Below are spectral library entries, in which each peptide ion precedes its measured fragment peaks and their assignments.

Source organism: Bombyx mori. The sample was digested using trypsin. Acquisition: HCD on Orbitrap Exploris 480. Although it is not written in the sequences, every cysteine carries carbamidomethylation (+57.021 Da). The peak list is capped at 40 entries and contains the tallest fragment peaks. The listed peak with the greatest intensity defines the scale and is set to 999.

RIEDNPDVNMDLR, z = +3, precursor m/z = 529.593
156.0812=130
159.0921=506
169.1338=215
170.0604=145
174.0922=70
175.1189=124 <y1>
183.1500=68
197.1289=137
201.1026=71
211.1446=66
213.0876=106
228.1127=127
229.0953=112
246.1243=162
257.0922=350
258.1449=78
274.1200=147
276.1564=85
288.2035=276 <y2>
312.1907=84
325.1891=163
393.7227=619
394.2127=75
412.2258=113
462.2576=170
493.2772=68
514.2636=136 <b4>
572.3077=74
573.2881=141
590.3157=338
611.2797=63 <b5-NH3>
619.3246=70
628.3059=244 <b5>
640.3313=75
648.3156=158 <y5>
689.3838=229
747.3829=105 <y6>
786.4367=999
840.3868=149 <b7>
873.4707=294
Assignment confidence: confident